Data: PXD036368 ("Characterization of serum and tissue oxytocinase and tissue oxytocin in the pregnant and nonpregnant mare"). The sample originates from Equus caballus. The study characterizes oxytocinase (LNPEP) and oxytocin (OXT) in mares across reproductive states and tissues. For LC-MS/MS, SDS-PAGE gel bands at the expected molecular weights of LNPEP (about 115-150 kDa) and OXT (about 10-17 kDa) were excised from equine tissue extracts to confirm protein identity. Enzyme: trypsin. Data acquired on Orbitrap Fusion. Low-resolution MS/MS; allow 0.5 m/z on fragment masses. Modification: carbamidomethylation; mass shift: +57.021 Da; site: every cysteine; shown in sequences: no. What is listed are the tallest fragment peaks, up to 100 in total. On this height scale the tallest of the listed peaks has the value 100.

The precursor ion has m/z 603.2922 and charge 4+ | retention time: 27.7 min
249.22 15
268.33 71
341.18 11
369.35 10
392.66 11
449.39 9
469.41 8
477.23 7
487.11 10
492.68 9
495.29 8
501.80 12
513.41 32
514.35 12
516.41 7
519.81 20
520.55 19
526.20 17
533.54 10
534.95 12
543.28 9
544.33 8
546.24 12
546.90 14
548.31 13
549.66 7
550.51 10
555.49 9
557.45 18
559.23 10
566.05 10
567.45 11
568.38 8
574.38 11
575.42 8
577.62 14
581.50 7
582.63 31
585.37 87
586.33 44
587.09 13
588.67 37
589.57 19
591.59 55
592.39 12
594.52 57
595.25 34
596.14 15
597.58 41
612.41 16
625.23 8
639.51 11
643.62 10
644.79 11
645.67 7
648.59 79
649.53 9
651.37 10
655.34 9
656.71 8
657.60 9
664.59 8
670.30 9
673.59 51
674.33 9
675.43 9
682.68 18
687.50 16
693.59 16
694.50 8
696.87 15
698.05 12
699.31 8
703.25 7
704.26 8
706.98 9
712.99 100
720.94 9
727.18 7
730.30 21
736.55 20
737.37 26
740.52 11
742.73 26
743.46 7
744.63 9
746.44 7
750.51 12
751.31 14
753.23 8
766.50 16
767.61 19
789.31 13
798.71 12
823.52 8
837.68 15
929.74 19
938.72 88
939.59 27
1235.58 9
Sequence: GQEQHWWIGLHTAESDGRFR (confidence 0.99)
Elemental formula: C107H152N34O31; Share of listed intensity explained: 19%; Bond coverage: 8 of 19; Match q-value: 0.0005; From protein: C-type mannose receptor 2 (MRC2, F6SEM5); Organism: Equus caballus
Fragment annotation:
268.33 y4^2+
469.41 y8^2+
588.67 y10^2+ +HT
644.79 y11^2+ +L
673.59 y12^2+ +G
656.71 y16^3+
766.50 b6
533.54 b8^2+ +WI
1235.58 b10 +GL
837.68 b14^2+
938.72 b16^2+ +SD
737.37 y6 or b12^2+